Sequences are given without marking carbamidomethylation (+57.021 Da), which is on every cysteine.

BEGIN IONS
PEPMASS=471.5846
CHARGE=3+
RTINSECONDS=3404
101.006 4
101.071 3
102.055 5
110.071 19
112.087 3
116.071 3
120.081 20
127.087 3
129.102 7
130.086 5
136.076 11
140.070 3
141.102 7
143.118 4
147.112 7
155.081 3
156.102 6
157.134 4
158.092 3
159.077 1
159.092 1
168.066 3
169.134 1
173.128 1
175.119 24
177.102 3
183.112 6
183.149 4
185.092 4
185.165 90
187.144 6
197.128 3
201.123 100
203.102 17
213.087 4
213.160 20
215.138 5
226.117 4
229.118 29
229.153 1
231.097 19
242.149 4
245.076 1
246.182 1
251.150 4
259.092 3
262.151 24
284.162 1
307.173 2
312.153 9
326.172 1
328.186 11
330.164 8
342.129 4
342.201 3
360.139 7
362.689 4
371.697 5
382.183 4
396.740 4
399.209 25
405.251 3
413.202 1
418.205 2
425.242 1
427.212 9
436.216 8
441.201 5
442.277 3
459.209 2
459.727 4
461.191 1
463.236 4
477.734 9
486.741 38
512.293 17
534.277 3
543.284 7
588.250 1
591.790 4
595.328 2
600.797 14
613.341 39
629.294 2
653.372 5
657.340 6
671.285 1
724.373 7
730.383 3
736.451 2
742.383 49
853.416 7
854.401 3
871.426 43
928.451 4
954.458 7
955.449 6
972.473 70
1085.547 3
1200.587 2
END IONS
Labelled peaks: 175.12 (y1); 262.15 (y2); 399.21 (y3); 512.29 (y4); 613.34 (y5); 307.17 (y5++); 742.38 (y6); 371.70 (y6++); 871.43 (y7); 436.22 (y7++); 972.47 (y8); 486.74 (y8++); 543.28 (y9++); 1200.59 (y10); 600.80 (y10++); 657.34 (y11++); 213.16 (b2); 328.19 (b3); 158.09 (y1-NH3); 382.18 (y3-NH3); 595.33 (y5-H2O); 724.37 (y6-H2O); 362.69 (y6-H2O++); 853.42 (y7-H2O); 854.40 (y7-NH3); 427.21 (y7-H2O++); 954.46 (y8-H2O); 955.45 (y8-NH3); 477.73 (y8-H2O++); 534.28 (y9-H2O++); 591.79 (y10-H2O++); 185.17 (a2); 187.14 (int. IT-CO); 197.13 (int. IT-H2O); 201.12 (int. LD-CO); 203.10 (int. TE-CO); 213.09 (int. TE-H2O); 215.14 (int. IT); 229.12 (int. LD); 231.10 (int. TE); 251.15 (int. LH); 259.09 (int. EE); 312.15 (int. DIT-H2O); 330.16 (int. DIT); 342.13 (int. TEE-H2O); 342.20 (int. LDI); 360.14 (int. TEE); 459.21 (int. DITE); 461.19 (int. TEET); 102.06 (immonium E); 110.07 (immonium H); 112.09 (immonium R-NH3)
Possible identities:
1. VLDITEETLHSR (0.99)
Theoretical neutral mass: 1411.7307 Da; Error: +0.9 ppm; Explained intensity: 82%; Bond coverage: 11 of 11; From protein: Large ribosomal subunit protein uL10 (RPLP0, P05388); Protein's organism: Homo sapiens; Observed mass: 1411.732 Da

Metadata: The sample under study is from Homo sapiens. Sample conditions: method: Q Exactive, LC-MS/MS. The fragmentation method was HCD.